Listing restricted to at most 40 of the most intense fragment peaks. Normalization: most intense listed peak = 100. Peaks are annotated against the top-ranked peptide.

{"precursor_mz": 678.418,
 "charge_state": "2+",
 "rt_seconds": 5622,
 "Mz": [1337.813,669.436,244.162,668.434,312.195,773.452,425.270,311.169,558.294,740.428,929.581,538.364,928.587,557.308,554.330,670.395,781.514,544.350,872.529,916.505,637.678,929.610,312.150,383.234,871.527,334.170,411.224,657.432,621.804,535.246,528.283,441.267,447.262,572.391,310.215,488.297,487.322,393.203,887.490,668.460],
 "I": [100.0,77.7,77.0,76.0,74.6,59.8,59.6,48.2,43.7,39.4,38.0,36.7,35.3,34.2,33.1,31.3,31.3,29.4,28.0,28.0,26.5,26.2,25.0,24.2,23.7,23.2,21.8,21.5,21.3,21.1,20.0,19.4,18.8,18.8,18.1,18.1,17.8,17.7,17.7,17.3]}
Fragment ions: y2 +PK = 244.162; y6 = 668.434; y7 +L = 781.514; y8 +F = 928.587; b3-H2O = 311.169; b3-NH3 = 312.150; b4-NH3 = 411.224; b5-H2O = 557.308; b5-NH3 = 558.294; b6-H2O = 670.395; internal LSVF = 447.262
Ranked matches:
#1 QLSVFLPTIIPK - strong, 90%
Mods: none | Elemental formula: C66H110N14O16 | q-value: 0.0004 | Source protein: eIF-2-alpha kinase activator gcn1 (gcn1, Q10105) | Residues: 1515-1526 | Protein's organism: Schizosaccharomyces pombe | Measured neutral mass: 1354.821 Da

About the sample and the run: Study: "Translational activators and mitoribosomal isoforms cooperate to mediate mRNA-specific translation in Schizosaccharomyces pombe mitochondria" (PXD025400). Organism(s): Schizosaccharomyces pombe 927. The sample: material: mitochondria; extract: anti-cMyc immunoprecipitate. The proteins had been digested by trypsin. MS used: timsTOF Pro.